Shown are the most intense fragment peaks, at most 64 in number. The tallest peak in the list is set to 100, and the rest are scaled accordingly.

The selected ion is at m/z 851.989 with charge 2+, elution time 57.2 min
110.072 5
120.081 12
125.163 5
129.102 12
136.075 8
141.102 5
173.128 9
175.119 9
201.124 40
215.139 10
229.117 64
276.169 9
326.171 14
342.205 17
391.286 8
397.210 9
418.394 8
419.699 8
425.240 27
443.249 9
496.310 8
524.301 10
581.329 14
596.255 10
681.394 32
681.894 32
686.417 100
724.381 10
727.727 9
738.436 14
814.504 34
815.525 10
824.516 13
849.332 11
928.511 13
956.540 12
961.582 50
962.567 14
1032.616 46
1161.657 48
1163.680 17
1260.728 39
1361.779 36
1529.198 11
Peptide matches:
  DLITVEAFKPILSTR (99%)
Modifications: none
Calculated mass: 1701.9665 Da
Matched intensity: 74%
Protein: Proteasome assembly chaperone 1 (PSMG1, O95456)
Protein's organism: Homo sapiens
Observed mass: 1701.963 Da
Order taken from the database: D1-L2, P10-S13
Peak labels: imm. F = 120.081, y1 = 175.119, a2 = 201.124, int. IT = 215.139, b2 = 229.117, y2 = 276.169, b3 = 342.205, b4-H2O = 425.240, b4 = 443.249, b5-H2O = 524.301, y10++ = 581.329, y12++ = 681.394, y12++ iso1 = 681.894, y6 = 686.417, b7-H2O = 724.381, y7 = 814.504, y8 = 961.582, y9 = 1032.616, y10 = 1161.657, y11 = 1260.728, y12 = 1361.779

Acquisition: In terms of species, the sample is from Homo sapiens. Acquired with HCD fragmentation.